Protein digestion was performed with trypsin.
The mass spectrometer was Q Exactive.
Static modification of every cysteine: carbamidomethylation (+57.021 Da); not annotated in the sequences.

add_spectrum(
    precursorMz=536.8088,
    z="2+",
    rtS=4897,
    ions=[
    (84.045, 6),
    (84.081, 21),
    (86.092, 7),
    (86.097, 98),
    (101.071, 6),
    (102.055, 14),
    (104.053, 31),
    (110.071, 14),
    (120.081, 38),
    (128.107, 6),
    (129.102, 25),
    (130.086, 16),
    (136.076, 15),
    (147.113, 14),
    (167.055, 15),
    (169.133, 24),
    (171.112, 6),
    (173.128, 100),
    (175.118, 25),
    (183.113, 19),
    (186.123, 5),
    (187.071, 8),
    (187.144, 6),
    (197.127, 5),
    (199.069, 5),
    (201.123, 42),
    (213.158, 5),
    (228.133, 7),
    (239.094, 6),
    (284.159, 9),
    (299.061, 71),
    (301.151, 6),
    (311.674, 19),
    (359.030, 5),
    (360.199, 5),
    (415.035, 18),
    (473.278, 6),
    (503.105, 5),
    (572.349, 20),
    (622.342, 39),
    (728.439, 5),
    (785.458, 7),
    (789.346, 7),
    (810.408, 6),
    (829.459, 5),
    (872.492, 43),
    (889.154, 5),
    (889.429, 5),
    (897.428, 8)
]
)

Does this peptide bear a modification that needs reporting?
No modifications to list.

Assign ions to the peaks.
175.12 -> y1, 360.20 -> y4, 473.28 -> y5, 572.35 -> y6, 728.44 -> y8, 785.46 -> y9, 872.49 -> y10, 201.12 -> b2, 183.11 -> b2-18, 173.13 -> a2, 213.16 -> VL internal, 301.15 -> SGGV internal, 86.10 -> Imm-L/I

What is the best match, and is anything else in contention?
SISGGVVLAGGR, 0.99

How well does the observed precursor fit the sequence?
Calculated m/z: 536.8091; error: -0.6 ppm.

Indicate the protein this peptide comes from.
acetylglutamate kinase (THAPSDRAFT_21978, B8BW88, Thalassiosira pseudonana), residues 148 to 159.

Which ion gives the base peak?
m/z 173.128 represents a2, namely the first 2 residues (SI), charge 1+, minus CO.